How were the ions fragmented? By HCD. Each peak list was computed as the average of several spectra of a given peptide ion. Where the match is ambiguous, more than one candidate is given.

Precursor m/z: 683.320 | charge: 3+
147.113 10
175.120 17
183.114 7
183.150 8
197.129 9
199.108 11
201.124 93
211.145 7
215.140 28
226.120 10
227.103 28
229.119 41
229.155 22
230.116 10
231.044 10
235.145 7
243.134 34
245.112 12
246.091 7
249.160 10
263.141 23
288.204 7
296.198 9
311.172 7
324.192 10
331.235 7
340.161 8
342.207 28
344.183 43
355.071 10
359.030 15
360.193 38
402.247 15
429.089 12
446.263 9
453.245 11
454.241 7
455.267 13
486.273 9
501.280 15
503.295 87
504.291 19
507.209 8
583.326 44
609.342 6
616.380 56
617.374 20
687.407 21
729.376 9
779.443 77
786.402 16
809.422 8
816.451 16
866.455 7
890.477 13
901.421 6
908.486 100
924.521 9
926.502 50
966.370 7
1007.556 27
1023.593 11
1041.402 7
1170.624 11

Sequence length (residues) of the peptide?
It contains 14 residues.

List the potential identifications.
DILC(gsh)QYVEYITNIR
Assignment confidence: 99%
Runners-up: none

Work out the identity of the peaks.
908.49	y7
201.12	a2
503.30	y4
779.44	y6
616.38	y5
229.12	b2
215.14	internal-IT
342.21	b3
1007.56	y8
263.14	internal-YV
617.37	y5 13C
504.29	y4 13C
175.12	y1
402.25	y3
890.48	y7-H2O
1170.62	y9
324.19	b3-H2O
197.13	internal-IT-H2O
486.27	y4-NH3
1041.40	b6
235.15	internal-YV-CO
288.20	y2
901.42	y12-H2O++

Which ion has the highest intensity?
m/z 908.486, ion y7, the last 7 residues (EYITNIR), charge 1+.

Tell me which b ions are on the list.
b2, b3 and b6.